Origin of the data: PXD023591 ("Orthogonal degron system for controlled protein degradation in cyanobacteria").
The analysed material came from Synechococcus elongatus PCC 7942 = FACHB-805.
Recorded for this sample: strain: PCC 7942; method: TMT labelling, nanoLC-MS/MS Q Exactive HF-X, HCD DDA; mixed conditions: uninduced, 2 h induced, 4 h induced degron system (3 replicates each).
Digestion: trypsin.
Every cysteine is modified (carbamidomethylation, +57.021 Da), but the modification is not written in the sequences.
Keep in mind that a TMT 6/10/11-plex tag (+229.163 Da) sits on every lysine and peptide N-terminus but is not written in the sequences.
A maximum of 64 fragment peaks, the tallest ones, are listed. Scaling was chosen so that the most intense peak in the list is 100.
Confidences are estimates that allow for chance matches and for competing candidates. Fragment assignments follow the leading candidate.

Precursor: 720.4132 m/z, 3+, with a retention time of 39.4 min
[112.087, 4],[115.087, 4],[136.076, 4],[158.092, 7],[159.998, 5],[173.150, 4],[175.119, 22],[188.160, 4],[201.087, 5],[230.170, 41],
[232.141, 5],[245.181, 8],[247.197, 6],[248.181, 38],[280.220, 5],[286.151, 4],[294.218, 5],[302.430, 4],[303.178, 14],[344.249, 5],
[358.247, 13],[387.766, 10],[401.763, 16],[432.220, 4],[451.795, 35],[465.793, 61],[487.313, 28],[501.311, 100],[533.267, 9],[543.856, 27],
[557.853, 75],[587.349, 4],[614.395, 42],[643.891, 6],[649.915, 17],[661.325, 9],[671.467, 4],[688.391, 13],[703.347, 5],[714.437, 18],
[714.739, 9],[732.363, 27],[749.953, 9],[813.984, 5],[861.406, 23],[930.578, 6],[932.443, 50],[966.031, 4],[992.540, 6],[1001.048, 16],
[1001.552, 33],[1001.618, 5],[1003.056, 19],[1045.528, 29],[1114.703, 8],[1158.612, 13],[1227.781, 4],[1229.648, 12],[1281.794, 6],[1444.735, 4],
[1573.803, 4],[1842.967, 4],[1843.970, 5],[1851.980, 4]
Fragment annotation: y1 +R (175.119); y2 +G (232.141); y3 +A (303.178); y4 +E (432.220); y5 +T (533.267); y6 +Q (661.325); y7 +A (732.363); y8 +E (861.406); y9 +A (932.443); y10 +I (1045.528); y11 +L (1158.612); y12 +A (1229.648); y14 +SQ (1444.735); b1^2 +K (294.218); b2^2 +Q (358.247); b3^2 +S (401.763); b4 +Q (930.578); b4^2 (465.793); b5 +A (1001.618); b5^2 (501.311); b6 +L (1114.703); b6^2 (557.853); b7 +I (1227.781); b7^2 (614.395); b8^2 +A (649.915); b9^2 +E (714.437); b10^2 +A (749.953); b11^2 +Q (813.984); y1-NH3 (158.092); y3-NH3 (286.151); b8-NH3 (1281.794); p-NH3^3 (714.739); internal-AE (201.087); R-NH3 immonium (112.087); cleaved tag (230.170)
Candidate: KQSQALIAEAQTEAGR 99%
Calculated monoisotopic mass: 2158.2112 Da
Mass error: +3.1 ppm
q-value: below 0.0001
Species: Synechococcus elongatus
Neutral mass: 2158.218 Da
Residues the ladder does not order: none